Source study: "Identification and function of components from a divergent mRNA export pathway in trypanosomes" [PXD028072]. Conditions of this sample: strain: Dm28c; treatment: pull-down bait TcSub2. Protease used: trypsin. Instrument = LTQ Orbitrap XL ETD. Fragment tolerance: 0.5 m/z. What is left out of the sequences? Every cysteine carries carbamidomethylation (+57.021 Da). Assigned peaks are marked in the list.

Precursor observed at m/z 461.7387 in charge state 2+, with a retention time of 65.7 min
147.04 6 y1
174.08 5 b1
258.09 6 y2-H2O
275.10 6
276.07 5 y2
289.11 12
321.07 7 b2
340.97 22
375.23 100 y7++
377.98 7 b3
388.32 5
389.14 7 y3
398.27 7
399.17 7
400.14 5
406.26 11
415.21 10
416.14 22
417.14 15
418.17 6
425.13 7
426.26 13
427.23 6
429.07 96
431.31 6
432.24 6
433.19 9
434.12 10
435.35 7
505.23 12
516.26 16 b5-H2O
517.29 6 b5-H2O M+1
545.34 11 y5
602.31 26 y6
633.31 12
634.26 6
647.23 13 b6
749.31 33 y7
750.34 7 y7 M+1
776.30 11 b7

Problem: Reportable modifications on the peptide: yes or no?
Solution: Yes, namely acetylation on the N-terminus.

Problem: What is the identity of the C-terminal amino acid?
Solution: K, that is, lysine.

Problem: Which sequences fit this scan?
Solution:
* (+42.01)-MFGGVLEK, 99%

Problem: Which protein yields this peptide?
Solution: Splicing factor 3a (TCDM_01410, V5DQL3), residues 1 to 8.

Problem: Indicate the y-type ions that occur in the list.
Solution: y1, y2, y3, y5, y6 and y7.

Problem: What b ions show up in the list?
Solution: b1, b2, b3, b6 and b7.